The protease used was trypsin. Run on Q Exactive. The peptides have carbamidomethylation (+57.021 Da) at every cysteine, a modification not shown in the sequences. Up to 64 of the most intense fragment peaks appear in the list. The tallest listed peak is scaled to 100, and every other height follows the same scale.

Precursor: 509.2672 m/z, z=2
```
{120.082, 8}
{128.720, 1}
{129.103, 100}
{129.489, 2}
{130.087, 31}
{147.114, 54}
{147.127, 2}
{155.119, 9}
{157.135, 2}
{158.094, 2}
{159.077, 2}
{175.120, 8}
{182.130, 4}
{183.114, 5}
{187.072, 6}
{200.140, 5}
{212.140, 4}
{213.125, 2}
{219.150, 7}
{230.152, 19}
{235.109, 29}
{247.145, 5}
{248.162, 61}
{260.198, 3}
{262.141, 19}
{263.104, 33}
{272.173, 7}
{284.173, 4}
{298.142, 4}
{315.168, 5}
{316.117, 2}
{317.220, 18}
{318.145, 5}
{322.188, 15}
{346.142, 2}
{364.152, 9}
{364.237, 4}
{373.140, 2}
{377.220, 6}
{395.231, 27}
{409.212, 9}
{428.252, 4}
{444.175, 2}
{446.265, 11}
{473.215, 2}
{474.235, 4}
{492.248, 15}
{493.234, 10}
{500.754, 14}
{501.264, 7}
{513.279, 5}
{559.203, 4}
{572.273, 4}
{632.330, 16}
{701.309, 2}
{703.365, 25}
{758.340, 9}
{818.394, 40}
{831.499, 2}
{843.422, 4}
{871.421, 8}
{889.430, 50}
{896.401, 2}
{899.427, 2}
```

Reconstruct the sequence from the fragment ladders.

Converting the precursor at m/z 509.2672 (2+) to neutral mass gives 1016.520 Da.

The y-ion series, read from the C-terminus, with a start of 19.018 (water plus a proton):
y1 147.114: +128.096 = K
y2 260.198: +113.084 = L/I
y3 317.220: +57.022 = G
y4 446.265: +129.045 = E
y? 632.330: +186.065 = a gap, perhaps W, or A + D, or E + G
y? 703.365: +71.035 = A
y? 818.394: +115.029 = D
y? 889.430: +71.036 = A
Gap between the last y ion and the whole peptide (MH+): 128.10 = K

Stepping through the b ions from the N-terminus, beginning from a proton (1.007):
b2 200.140: +199.133 = a gap, perhaps A + K
b3 315.168: +115.028 = D
b? 572.273: +257.105 = a gap, perhaps A + W, or E + Q
b? 701.309: +129.036 = E
b? 758.340: +57.031 = G
b? 871.421: +113.081 = L/I
Whole peptide (MH+, less water) minus the last b ion: 128.10 = K

Combined: KADA{186.065}EGLK. These steps give only the mass of each gap. L stands for leucine or isoleucine, which have the same mass.

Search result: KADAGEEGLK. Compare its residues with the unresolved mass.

The gap of 186.065 is GE, calculated 186.064.
Its calculated mass is 1016.514 Da, and the precursor gives 1016.520.

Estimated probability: 0.99
Fragment assignments:
147.114  y1+
260.198  y2+
317.220  y3+
446.265  y4+
632.330  y6+
703.365  y7+
818.394  y8+
889.430  y9+
200.140  b2+
315.168  b3+
572.273  b6+
701.309  b7+
758.340  b8+
871.421  b9+
129.103  y1-H2O+
130.087  y1-NH3+
428.252  y4-H2O+
182.130  b2-H2O+
183.114  b2-NH3+
298.142  b3-NH3+
843.422  a9+
500.754  precursor-NH3++
159.077  int AD-CO
187.072  int AD
316.117  int GEE
373.140  int DAGE